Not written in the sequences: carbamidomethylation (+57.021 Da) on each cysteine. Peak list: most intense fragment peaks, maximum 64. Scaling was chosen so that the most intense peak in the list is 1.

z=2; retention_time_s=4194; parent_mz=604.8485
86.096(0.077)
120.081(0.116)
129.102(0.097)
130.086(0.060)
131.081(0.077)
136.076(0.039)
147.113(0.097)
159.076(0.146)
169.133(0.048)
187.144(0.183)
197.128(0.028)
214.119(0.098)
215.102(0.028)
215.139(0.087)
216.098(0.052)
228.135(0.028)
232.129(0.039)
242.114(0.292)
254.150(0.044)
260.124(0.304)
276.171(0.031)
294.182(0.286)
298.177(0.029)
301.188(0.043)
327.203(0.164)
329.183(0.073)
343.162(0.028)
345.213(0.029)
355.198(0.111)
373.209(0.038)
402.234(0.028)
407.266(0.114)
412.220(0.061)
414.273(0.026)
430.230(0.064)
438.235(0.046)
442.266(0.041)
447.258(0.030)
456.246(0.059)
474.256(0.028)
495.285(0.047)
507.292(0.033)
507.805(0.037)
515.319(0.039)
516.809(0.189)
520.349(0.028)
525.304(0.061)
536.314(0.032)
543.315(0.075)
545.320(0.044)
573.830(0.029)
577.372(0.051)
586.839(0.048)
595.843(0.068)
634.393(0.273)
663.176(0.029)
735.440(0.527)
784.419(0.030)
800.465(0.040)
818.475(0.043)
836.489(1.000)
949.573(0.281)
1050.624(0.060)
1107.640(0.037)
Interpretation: TGTLTTGGLIFK
Certainty: 0.99
Calculated monoisotopic mass: 1207.6812 Da; Precursor mass error: +1.0 ppm; Taxon: Pisum sativum; Measured neutral mass: 1207.682 Da
Marked peaks: L/I immonium = 86.096, F immonium = 120.081, y1-18 = 129.102, y1-17 = 130.086, a2 = 131.081, y1 = 147.113, b2 = 159.076, internal-TL-28 = 187.144, internal-TL-18 = 197.128, internal-TL = 215.139, internal-TGG = 216.098, internal-GGL = 228.135, a3 = 232.129, b3-18 = 242.114, b3 = 260.124, y2-18 = 276.171, y2 = 294.182, internal-TGGL = 329.183, a4 = 345.213, b4-18 = 355.198, b4 = 373.209, y3 = 407.266, b5-18 = 456.246, b5 = 474.256, y10-18^2 = 516.809, y4 = 520.349, y11-18^2 = 545.320, y5 = 577.372, precursor-18^2 = 595.843, y6 = 634.393, y7 = 735.440, b9-18 = 784.419, y8-18 = 818.475, y8 = 836.489, y9 = 949.573, y10 = 1050.624, y11 = 1107.640

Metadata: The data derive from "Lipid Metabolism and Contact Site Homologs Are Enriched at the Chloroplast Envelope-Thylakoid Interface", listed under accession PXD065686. Organism(s): Lathyrus oleraceus. Experimental condition: material: chloroplast membrane fraction; extract: sucrose gradient membrane fraction, in-gel tryptic digest. enzyme=trypsin. The measurements were made on Orbitrap Eclipse.